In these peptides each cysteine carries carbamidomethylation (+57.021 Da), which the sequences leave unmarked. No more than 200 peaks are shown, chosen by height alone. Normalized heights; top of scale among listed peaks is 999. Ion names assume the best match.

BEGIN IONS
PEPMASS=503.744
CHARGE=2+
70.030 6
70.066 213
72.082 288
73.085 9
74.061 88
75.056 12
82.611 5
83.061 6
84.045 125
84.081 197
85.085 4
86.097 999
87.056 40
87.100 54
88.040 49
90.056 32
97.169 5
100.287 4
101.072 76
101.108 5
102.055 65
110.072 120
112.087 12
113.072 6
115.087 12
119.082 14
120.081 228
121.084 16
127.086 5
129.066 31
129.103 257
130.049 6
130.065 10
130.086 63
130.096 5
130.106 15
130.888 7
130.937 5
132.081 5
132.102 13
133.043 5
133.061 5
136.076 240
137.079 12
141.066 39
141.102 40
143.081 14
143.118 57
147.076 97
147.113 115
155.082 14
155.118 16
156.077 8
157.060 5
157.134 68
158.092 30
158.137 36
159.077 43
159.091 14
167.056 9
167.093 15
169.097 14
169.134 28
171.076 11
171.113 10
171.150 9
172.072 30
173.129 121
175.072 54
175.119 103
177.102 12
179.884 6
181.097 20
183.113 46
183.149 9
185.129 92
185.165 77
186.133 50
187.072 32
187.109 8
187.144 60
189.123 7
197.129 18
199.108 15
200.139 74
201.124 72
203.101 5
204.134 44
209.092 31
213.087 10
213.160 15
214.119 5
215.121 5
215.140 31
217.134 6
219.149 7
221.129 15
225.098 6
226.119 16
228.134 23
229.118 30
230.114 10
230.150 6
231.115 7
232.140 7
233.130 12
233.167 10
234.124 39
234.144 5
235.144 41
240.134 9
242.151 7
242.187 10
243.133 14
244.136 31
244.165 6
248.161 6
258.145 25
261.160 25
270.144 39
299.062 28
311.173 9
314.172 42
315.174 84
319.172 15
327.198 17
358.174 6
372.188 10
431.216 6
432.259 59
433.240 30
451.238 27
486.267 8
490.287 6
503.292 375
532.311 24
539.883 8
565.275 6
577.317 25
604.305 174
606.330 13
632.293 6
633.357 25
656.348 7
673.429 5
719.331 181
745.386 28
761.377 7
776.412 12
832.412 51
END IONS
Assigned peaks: 86.097 -> imm(L/I); 719.331 -> y7; 604.305 -> y6; 175.119 -> y1; 147.076 -> a2; 432.259 -> y4; 175.072 -> b2; 87.100 -> imm(L/I) iso1; 832.412 -> y8; 88.040 -> imm(D); 270.144 -> b3-H2O; 158.092 -> y1-NH3; 258.145 -> internal LSG; 319.172 -> y3; 112.087 -> imm(R-NH3); 240.134 -> internal LSG-H2O; 232.140 -> y2; 157.060 -> b2-H2O
Peptide call: SSLDGDLSGR
Confidence in the match: 0.85
Could also be: -
Calculated mass: 1005.4727 Da; Bond coverage: 7 of 9; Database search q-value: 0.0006; Source protein: Creatine kinase B-type (Ckb, Q04447); Position in protein: 163-172; Organism: Mus musculus; Observed mass: 1005.473 Da; Order not fixed by the main ion series: G5-D6

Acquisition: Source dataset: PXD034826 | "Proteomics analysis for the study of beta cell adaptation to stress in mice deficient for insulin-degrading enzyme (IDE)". Biological source: Mus musculus. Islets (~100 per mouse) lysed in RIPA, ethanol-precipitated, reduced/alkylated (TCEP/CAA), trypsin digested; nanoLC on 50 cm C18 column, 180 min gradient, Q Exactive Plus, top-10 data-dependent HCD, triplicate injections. Conditions of this sample: strain: NOD; material: pancreatic islets. Enzymatic digestion was performed using trypsin. Charge deconvolution was applied to those fragments whose charge was readable.